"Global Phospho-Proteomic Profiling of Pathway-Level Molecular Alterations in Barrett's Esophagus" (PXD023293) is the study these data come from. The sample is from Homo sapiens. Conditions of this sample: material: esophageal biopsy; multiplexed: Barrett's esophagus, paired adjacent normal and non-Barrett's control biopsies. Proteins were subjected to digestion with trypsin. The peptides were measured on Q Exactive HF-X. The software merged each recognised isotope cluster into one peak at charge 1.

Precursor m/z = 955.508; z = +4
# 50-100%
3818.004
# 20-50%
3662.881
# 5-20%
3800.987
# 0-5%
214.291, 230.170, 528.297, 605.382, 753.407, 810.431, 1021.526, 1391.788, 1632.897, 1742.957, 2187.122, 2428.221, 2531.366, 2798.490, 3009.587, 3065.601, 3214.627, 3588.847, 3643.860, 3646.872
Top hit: (tmt)-GPSGPQGPGGPP(ox)GPK(tmt)GNSGEP(ox)GAP(ox)GSK(tmt)GDTGAK(tmt)
Posterior probability: 35%
Other possibilities: other (confidence 65%)
Measured neutral mass: 3818.003 Da
Ions assigned:
intact tag	230.17
b4	528.30
y4	605.38
b6	753.41
b7	810.43
b10	1021.53
y10	1391.79
y13	1632.90
b15	1742.96
b20	2187.12
b23	2428.22
y20	2531.37
y23	2798.49
y26	3009.59
b29	3214.63